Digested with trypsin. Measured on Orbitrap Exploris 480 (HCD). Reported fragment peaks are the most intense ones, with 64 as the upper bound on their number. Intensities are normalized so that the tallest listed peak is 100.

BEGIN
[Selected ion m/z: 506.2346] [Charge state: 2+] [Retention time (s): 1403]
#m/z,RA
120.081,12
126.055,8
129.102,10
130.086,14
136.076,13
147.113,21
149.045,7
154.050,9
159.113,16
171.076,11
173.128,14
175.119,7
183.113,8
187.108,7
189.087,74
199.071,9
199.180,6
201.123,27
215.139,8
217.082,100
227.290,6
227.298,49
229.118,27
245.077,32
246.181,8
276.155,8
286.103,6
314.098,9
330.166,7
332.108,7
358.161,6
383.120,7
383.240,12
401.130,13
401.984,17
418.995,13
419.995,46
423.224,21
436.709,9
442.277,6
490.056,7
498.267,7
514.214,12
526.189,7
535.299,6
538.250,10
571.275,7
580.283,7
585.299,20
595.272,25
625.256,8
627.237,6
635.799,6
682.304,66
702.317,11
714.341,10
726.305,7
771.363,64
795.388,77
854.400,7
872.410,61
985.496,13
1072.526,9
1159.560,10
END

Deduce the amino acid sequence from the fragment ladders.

The precursor has m/z 506.2346 and charge 2+, which gives a neutral mass of 1010.455 Da.

In the y series, reading runs from the C-terminus and begins at water plus a proton (19.018):
y1 147.113: +128.095 = K
y2 276.155: +129.042 = E
y3 423.224: +147.069 = F
y4 538.250: +115.026 = a gap consistent with D
y5 595.272: +57.022 = G
y6 682.304: +87.032 = S
y7 795.388: +113.084 = L/I
The last y ion falls 216.07 short of MH+, which corresponds to a gap that may be C + L/I, or D + T, or E + S (this step gives no order)

The b-ion series, read from the N-terminus, with a start of 1.007 (one proton):
b2 217.082: +216.075 = a gap that may be C + L/I, or D + T, or E + S (this step gives no order)
b3 330.166: +113.084 = L/I

Combined: <216.075>LSG<115.026>FEK. These steps give only the mass of each gap. L is written for L/I.

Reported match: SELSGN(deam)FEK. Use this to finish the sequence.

SE accounts for the 216.075 gap (calc. 216.075).
N(deam) accounts for the 115.026 gap (calc. 115.027).
Whole peptide: calculated 1010.456 Da, measured 1010.455.

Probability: 0.99
Fragment assignments: 120.081 (F immonium), 129.102 (y1-H2O), 130.086 (y1-NH3), 147.113 (y1), 189.087 (a2), 199.071 (b2-H2O), 217.082 (b2), 276.155 (y2), 330.166 (b3), 423.224 (y3), 538.250 (y4), 595.272 (y5), 682.304 (y6), 795.388 (y7)